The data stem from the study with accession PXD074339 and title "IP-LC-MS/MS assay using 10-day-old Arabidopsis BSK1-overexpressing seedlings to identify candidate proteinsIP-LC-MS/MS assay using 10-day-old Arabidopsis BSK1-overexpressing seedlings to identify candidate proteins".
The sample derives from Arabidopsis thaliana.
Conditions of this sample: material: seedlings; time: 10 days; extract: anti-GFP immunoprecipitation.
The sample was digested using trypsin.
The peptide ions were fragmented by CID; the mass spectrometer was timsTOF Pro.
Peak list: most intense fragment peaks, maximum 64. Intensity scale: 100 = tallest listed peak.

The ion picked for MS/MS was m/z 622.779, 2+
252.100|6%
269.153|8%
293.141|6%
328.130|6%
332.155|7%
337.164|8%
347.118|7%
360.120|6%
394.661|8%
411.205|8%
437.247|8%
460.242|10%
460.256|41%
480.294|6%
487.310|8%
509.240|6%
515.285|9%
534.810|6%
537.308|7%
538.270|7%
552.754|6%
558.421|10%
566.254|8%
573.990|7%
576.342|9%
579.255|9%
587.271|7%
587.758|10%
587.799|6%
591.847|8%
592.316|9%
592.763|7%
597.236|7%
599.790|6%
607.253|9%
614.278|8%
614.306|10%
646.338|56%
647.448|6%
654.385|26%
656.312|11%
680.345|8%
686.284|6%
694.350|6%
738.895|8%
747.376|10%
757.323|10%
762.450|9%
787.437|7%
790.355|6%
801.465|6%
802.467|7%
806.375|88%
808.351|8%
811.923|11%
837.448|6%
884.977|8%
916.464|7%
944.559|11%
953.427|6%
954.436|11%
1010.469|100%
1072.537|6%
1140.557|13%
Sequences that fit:
1. AYGFC[+57.0215]WGVER (0.99)
Modifications: carbamidomethylation on C5
Formula: C57H77N15O15S
Monoisotopic mass: 1243.5444 Da
Explained intensity: 40%
Cleavages seen: 6 of 9
Annotated peaks:
460.256 y4+
587.271 y9++
614.278 precursor-NH3++
646.338 y5+
806.375 y6+
953.427 y7+
1010.469 y8+